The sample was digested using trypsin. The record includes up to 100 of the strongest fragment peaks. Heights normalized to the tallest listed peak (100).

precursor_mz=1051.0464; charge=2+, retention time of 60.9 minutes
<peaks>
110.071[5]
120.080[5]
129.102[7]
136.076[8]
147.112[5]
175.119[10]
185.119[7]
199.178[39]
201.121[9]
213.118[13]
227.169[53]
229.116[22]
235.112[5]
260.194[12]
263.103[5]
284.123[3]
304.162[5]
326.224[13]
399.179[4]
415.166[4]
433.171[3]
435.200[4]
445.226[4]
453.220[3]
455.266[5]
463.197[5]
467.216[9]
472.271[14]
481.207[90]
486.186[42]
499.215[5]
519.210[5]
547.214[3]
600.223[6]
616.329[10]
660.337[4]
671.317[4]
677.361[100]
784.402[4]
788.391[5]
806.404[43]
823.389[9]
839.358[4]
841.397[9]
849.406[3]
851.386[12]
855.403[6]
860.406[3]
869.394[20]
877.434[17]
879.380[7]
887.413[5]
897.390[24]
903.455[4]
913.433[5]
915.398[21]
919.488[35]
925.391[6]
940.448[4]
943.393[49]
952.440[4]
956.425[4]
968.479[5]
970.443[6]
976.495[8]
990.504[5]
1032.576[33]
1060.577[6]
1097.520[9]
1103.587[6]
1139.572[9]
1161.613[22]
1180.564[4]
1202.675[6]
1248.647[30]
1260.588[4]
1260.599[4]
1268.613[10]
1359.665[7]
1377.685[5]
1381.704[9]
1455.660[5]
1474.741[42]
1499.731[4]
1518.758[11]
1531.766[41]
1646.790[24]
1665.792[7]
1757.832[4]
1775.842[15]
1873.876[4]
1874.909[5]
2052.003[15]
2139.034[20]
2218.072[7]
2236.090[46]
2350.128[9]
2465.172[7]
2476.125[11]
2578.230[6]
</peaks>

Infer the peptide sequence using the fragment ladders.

Precursor neutral mass is 2100.078 Da (m/z 1051.0464, charge state 2+).

y series read C-terminus first; origin at water plus a proton (19.018):
y1 175.119: +156.101 = R
y2 304.162: +129.043 = E
y 677.361: +373.199 = unidentified residues
y 806.404: +129.043 = E
y 919.488: +113.084 = L/I
y 1032.576: +113.088 = L/I
y 1161.613: +129.037 = E
y 1248.647: +87.034 = S
y 1377.685: +129.038 = E
y 1474.741: +97.056 = P
y 1531.766: +57.025 = G
y 1646.790: +115.024 = D
y 1775.842: +129.052 = E
y 1874.909: +99.067 = V
From the final y ion to the full peptide (MH+): 226.18 = maybe L/I + L/I

Sequence with mass gaps: [226.18]VEDGPESELLE[373.199]ER. Each L may be isoleucine.

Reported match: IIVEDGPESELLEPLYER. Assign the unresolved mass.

Gap 226.18 -> II (226.168)
Gap 373.199 -> PLY (373.200)
The peptide's calculated mass is 2100.063 Da.

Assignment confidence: 90%
Fragment ions:
175.119  y1 +R
304.162  y2 +E
677.361  y5 +PLY
806.404  y6 +E
919.488  y7 +L
1032.576  y8 +L
1161.613  y9 +E
1248.647  y10 +S
1377.685  y11 +E
1474.741  y12 +P
1531.766  y13 +G
1646.790  y14 +D
1775.842  y15 +E
1874.909  y16 +V
660.337  y5-NH3
788.391  y6-H2O
1757.832  y15-H2O
199.178  a2
284.123  internal GPE
136.076  immonium Y